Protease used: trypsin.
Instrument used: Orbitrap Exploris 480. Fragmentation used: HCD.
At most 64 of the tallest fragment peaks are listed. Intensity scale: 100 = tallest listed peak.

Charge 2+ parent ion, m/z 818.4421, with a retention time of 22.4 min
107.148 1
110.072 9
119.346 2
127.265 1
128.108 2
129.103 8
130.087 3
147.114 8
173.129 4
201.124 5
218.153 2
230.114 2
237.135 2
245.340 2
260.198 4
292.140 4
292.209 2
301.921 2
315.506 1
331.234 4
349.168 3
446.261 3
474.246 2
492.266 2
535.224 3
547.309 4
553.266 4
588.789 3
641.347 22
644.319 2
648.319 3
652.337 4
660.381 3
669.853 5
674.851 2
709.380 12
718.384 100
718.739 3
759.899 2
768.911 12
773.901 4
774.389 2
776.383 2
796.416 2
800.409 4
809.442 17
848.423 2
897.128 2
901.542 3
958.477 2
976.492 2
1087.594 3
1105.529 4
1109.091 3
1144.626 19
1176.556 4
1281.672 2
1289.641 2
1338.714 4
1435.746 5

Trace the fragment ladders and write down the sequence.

With m/z 818.4421 and charge 2+, the precursor has a neutral mass of 1634.870 Da.

Take water plus a proton (19.018) as the start and read the y series from the C-terminus:
y1 147.114: +128.096 = K
y2 260.198: +113.084 = L/I
y3 331.234: +71.036 = A
y4 446.261: +115.027 = D
y5 547.309: +101.048 = T
y6 660.381: +113.072 = L/I
y8 901.542: +241.161 = a gap, perhaps K + L/I, or L/I + Q
y10 1087.594: +186.052 = a gap, perhaps A + D, or E + G
y11 1144.626: +57.032 = G
y12 1281.672: +137.046 = H
y14 1435.746: +154.074 = a gap, perhaps G + P
What remains between the final y ion and the whole peptide (MH+)? 200.13 = a gap, perhaps L/I + S, or T + V

From the N-terminus, the b series, with one proton (1.007) as its origin:
b2 201.124: +200.117 = a gap, perhaps L/I + S, or T + V
b 492.266: +291.142 = a gap, perhaps K + Y
b 848.423: +356.157 = unidentified residues
b 976.492: +128.069 = Q

Between the cleavages of b 848.423 and y 901.542, by the precursor mass: 113.08 = L/I

Together the steps give [gap 200.117][gap 154.074]HG[gap 186.052]LQLTDALK, with each open stretch written as its mass. Leu and Ile weigh the same, so both are written L.

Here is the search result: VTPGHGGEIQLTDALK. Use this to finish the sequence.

200.117 Da is VT, whose residues add up to 200.116.
154.074 Da is PG, whose residues add up to 154.074.
186.052 Da is GE, whose residues add up to 186.064.
Total: 1634.863 Da calculated, 1634.870 Da from the precursor.

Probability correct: 99%
Identified fragments: 110.07 [imm(H)]; 129.10 [y1-H2O]; 130.09 [y1-NH3]; 147.11 [y1]; 173.13 [a2]; 201.12 [b2]; 260.20 [y2]; 292.14 [int. PGH]; 331.23 [y3]; 446.26 [y4]; 474.25 [b5-H2O]; 492.27 [b5]; 535.22 [int. PGHGGE]; 547.31 [y5]; 641.35 [y12++]; 644.32 [b13-H2O++]; 660.38 [y6]; 669.85 [y13++]; 709.38 [y14-H2O++]; 718.38 [y14++]; 759.90 [y15-H2O++]; 768.91 [y15++]; 809.44 [precursor-H2O++]; 848.42 [b9]; 901.54 [y8]; 958.48 [b10-H2O]; 976.49 [b10]; 1087.59 [y10]; 1144.63 [y11]; 1281.67 [y12]; 1338.71 [y13]; 1435.75 [y14]